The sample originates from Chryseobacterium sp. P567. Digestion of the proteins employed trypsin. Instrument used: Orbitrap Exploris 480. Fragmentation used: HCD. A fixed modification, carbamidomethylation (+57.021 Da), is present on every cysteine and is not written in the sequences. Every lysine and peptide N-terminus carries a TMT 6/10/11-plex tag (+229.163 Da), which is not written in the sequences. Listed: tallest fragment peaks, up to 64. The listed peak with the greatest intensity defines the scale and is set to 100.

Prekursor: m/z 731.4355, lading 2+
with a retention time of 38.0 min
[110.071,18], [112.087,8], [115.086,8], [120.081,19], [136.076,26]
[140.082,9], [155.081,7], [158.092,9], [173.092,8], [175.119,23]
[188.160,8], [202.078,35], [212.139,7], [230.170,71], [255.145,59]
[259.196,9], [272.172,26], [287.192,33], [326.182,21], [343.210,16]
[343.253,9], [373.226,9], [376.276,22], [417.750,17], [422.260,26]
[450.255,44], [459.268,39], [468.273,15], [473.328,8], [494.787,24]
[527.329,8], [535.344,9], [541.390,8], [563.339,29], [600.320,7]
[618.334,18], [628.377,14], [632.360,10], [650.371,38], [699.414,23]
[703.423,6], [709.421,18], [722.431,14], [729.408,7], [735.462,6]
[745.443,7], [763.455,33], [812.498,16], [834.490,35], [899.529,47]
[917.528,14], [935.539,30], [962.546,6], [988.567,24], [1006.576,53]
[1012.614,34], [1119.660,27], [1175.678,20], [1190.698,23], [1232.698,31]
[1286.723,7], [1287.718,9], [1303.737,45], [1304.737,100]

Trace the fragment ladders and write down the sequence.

A neutral mass of 1460.856 Da follows from the precursor at m/z 731.4355 with charge 2+.

Beginning at water plus a proton (19.018), read the y ions from the C-terminus:
y1 175.119: +156.101 = R
y2 272.172: +97.053 = P
y3 343.210: +71.038 = A
y5 527.329: +184.119 = a gap consistent with A + L/I
y6 628.377: +101.048 = T
y7 699.414: +71.037 = A
y8 812.498: +113.084 = L/I
y9 899.529: +87.031 = S
y10 1012.614: +113.085 = L/I
y11 1175.678: +163.064 = Y
MH+ minus the last y ion: 286.19 = G with the terminal +229.16

b series, read from the N-terminus, beginning at a proton (1.007):
b1 287.192: +286.185 = G with the terminal +229.16
b2 450.255: +163.063 = Y
b3 563.339: +113.084 = L/I
b4 650.371: +87.032 = S
b5 763.455: +113.084 = L/I
b6 834.490: +71.035 = A
b7 935.539: +101.049 = T
b8 1006.576: +71.037 = A
b9 1119.660: +113.084 = L/I
b10 1190.698: +71.038 = A
Whole peptide (MH+, less water) minus the last b ion: 253.16 = a gap consistent with P + R

Record: peptide GYLSLATAIAPR, matched; mass 1460.855 Da, calculated. The ladders do not distinguish L from I.

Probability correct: 99%
Ions assigned:
Imm-R-NH3	112.09
Imm-Y	136.08
internal AT-H2O	155.08
y1-NH3	158.09
internal AT	173.09
y1	175.12
whole tag	230.17
y2-NH3	255.15
a1	259.20
y2	272.17
b1	287.19
y3-NH3	326.18
y3	343.21
a2	422.26
b2	450.26
y5	527.33
a3	535.34
b3	563.34
y6	628.38
b4-H2O	632.36
b4	650.37
y7	699.41
precursor-H2O^2	722.43
a5	735.46
b5-H2O	745.44
b5	763.46
y8	812.50
b6	834.49
y9	899.53
b7-H2O	917.53
b7	935.54
b8-H2O	988.57
b8	1006.58
y10	1012.61
b9	1119.66
y11	1175.68
b10	1190.70